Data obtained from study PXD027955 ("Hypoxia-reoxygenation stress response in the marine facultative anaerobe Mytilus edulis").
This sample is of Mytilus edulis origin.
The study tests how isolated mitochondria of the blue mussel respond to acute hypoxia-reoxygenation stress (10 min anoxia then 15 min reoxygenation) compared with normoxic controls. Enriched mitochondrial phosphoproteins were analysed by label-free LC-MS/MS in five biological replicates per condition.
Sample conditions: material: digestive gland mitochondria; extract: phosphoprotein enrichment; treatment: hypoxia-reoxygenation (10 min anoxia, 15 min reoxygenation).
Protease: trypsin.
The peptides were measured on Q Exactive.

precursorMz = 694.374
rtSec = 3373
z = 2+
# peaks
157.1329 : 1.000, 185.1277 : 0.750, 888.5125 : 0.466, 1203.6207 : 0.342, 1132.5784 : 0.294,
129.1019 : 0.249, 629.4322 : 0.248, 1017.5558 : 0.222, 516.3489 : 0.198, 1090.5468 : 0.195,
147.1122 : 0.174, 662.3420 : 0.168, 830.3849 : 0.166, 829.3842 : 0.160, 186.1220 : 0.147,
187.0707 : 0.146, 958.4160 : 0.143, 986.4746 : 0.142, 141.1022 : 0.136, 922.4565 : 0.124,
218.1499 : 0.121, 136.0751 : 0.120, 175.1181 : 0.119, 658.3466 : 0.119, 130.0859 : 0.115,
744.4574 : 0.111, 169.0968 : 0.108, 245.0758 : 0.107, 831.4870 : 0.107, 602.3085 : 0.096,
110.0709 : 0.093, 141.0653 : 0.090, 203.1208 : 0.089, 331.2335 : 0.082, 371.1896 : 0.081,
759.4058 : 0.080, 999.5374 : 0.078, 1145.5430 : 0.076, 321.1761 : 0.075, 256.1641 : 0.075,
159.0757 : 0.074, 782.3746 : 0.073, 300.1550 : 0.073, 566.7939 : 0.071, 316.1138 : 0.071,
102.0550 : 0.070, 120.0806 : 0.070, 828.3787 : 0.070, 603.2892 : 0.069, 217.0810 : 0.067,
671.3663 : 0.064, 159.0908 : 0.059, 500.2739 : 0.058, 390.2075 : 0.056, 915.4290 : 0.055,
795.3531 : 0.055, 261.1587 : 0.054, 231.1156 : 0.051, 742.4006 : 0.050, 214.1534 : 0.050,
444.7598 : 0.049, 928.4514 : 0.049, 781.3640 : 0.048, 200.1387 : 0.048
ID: ALADEGSDIK[+57.0215]LAK
Estimated probability: 90%
Runners-up: nothing close
PTMs: carbamidomethylation on K10
Molecular formula: C59H102N16O22
Intensity explained: 64%
Cleavages seen: 11 of 12
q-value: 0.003
Protein's organism: Mytilus edulis
Observed mass: 1386.733 Da
Order not shown by the fragments: A1-L2
Peak annotations: immonium E = 102.06, y1-H2O = 129.10, y1-NH3 = 130.09, y1 = 147.11, a2 = 157.13, AD-CO internal = 159.08, b2 = 185.13, AD internal = 187.07, y2-H2O = 200.14, DE-CO internal = 217.08, y2 = 218.15, DE internal = 245.08, b3 = 256.16, LAD internal = 300.16, ADE internal = 316.11, y3 = 331.23, b4 = 371.19, y8^2 = 444.76, y9-H2O^2 = 500.27, y4 = 516.35, y10^2 = 566.79, y11^2 = 602.31, y5 = 629.43, y6 = 744.46, y7 = 831.49, y8 = 888.51, y9-H2O = 999.54, y9 = 1017.56, y10 = 1132.58, y11 = 1203.62